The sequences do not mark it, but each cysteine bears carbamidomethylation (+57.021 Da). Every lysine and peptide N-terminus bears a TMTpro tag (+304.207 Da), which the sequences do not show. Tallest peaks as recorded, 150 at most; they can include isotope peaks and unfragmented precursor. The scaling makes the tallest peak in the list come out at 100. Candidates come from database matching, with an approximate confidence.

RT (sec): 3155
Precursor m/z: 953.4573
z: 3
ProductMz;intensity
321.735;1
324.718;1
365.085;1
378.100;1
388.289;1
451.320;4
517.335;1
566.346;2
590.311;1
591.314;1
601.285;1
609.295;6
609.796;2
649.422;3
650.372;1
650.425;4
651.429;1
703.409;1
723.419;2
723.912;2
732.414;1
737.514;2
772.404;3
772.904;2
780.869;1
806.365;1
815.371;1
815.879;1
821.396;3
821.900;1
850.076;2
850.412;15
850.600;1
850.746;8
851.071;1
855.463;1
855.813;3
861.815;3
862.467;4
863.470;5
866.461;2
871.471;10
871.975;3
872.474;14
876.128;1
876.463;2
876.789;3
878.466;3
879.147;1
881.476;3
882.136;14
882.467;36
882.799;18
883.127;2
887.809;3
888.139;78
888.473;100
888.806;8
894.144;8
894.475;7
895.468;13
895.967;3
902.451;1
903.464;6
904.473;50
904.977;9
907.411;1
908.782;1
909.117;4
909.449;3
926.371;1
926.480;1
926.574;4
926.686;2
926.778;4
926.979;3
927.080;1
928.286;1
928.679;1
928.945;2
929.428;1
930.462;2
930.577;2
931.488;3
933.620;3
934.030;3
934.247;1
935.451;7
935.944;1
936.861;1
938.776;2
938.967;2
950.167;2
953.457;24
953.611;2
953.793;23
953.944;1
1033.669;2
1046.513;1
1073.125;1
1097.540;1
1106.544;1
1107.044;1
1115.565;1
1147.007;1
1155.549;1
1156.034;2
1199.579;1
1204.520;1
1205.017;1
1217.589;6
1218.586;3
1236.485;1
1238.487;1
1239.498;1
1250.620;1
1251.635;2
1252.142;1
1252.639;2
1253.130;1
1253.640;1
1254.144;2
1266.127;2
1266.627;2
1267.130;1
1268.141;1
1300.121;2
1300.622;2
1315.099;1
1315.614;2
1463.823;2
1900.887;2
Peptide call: KLNS(ph)S(ph)VEDGNDNNHDK
Confidence in the match: very likely
Other possibilities: none in contention
Modifications: phosphorylation on S4 and phosphorylation on S5
Formula: C94[13C]21H189N27[15N]6O46P2
Monoisotopic mass: 2857.3466 Da
Precursor mass error: +1.2 ppm
Protein match: Chromatin remodeling protein (PF3D7_1104200, Q8IIW0)
Protein's organism: Plasmodium falciparum
Measured neutral mass: 2857.350 Da
Ion assignments:
m/z 451.320: y1+
m/z 517.335: b4-H3PO4++
m/z 566.346: y2+
m/z 609.295: y8++
m/z 609.796: y8++ iso1
m/z 650.372: b6-H3PO4++
m/z 703.409: y3+
m/z 737.514: b1+
m/z 772.404: b8-H3PO4++
m/z 772.904: b8-H3PO4++ iso1
m/z 780.869: y11++
m/z 815.371: y12-H3PO4++
m/z 815.879: y12-H3PO4++ iso1
m/z 821.396: b8++
m/z 821.900: b8++ iso1
m/z 850.600: b2+
m/z 931.488: y5+
m/z 953.457: parent+++
m/z 953.793: parent+++ iso1
m/z 1033.669: b4-H3PO4+
m/z 1046.513: y6+
m/z 1147.007: b14++
m/z 1155.549: b15-H3PO4++
m/z 1199.579: y8-H2O+
m/z 1204.520: b15++
m/z 1205.017: b15++ iso1
m/z 1217.589: y8+
m/z 1218.586: y8+ iso1

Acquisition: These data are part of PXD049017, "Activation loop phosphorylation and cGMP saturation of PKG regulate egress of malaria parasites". Source species: Plasmodium falciparum 3D7. Conditions of this sample: strain: 3D7; material: schizonts; treatment: compound 2 for 2 h then washout for 15 min; extract: phosphopeptides (SMOAC TiO2 and Fe-NTA), high pH reversed-phase fraction; tmt mix: PKG-GFP control, pkg T695A and pkg T695E lines (rapamycin treated), 3 biological x 2 technical replicates; fraction: 4. Peptides were generated by digestion with trypsin. Fragmentation: CID; instrument: Orbitrap Eclipse.